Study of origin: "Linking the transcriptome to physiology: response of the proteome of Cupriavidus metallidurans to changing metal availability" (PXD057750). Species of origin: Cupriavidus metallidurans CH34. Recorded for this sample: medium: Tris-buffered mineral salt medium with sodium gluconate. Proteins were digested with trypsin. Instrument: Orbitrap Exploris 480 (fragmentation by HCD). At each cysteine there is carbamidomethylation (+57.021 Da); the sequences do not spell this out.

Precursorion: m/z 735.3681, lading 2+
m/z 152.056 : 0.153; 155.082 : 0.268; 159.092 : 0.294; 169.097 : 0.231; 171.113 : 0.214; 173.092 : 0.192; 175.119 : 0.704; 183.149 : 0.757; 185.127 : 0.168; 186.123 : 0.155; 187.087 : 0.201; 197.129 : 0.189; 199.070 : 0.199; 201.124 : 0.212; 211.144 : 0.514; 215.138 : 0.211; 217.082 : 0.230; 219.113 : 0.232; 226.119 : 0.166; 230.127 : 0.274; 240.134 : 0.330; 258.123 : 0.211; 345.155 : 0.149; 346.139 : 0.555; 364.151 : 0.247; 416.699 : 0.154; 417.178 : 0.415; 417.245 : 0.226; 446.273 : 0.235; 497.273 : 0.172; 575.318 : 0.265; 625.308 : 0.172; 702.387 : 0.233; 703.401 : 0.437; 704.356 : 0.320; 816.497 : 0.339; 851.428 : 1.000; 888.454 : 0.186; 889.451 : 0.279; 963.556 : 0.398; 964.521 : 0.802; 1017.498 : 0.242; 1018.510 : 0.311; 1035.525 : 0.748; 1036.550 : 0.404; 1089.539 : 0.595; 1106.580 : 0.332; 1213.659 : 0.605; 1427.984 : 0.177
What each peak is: 175.119 = y1, 446.273 = y4, 575.318 = y5, 704.356 = y6, 851.428 = y7, 964.521 = y8, 1106.580 = y10, 217.082 = b2, 364.151 = b3, 1018.510 = y9-NH3, 199.070 = b2-H2O, 346.139 = b3-H2O, 417.178 = b4-H2O
Leading candidate: ESFAALFEESIAR
Estimated confidence: 0.99
Formula: C66H100N16O22 | Calculated monoisotopic mass: 1468.7198 Da | Cleavages seen: 8 of 12 | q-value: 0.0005 | Protein match: 30S ribosomal protein S1 (rpsA, Q1LQG8) | Residues: 8-20 | Organism: Cupriavidus metallidurans | Neutral mass: 1468.722 Da | Specificity: one end was not made by the enzyme | Order taken from the database: E1-S2, S10-A12